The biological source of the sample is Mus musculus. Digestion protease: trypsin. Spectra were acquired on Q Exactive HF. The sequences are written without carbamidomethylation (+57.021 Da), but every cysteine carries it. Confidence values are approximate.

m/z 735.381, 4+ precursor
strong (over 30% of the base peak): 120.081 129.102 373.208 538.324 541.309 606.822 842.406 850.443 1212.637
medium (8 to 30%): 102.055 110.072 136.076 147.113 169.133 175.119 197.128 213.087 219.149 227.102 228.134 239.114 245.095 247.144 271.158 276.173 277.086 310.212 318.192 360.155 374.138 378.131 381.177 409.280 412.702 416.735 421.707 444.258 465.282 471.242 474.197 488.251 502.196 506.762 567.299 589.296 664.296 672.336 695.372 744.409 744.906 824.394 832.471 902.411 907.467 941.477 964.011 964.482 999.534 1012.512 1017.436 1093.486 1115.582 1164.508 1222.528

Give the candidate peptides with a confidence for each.
HTLITEM[+15.9949]VALNPDFKPPADYKPPATR - secure

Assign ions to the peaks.
175.119 is y1 +R; 444.258 is y4 +PAT; 541.309 is y5 +P; 271.158 is y5++; 832.471 is y7 +YK; 416.735 is y7++; 1115.582 is y10 +PAD; 1212.637 is y11 +P; 606.822 is y11++; 744.409 is y13++ +FK; 850.443 is y15++ +PD; 567.299 is y15+++; 907.467 is y16++ +N; 964.011 is y17++ +L; 999.534 is y18++ +A; 239.114 is b2 +HT; 465.282 is b4 +LI; 695.372 is b6 +TE; 842.406 is b7 +M[+15.9949]; 421.707 is b7++; 941.477 is b8 +V; 471.242 is b8++; 1012.512 is b9 +A; 506.762 is b9++; 824.394 is b7-H2O; 412.702 is b7-H2O++; 213.087 is int PD; 228.134 is int LN; 276.173 is int FK; 277.086 is int EM[+15.9949]; 360.155 is int PDF; 378.131 is int TEM[+15.9949]; 381.177 is int PPAD; 474.197 is int NPDF; 488.251 is int PDFK; 672.336 is int PPADYK; 102.055 is imm E; 110.072 is imm H; 120.081 is imm F; 136.076 is imm Y; 744.906 is y13++ 13C

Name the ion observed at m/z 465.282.
At m/z 465.282 the ion is b4, which denotes the first 4 residues (HTLI), charge 1+.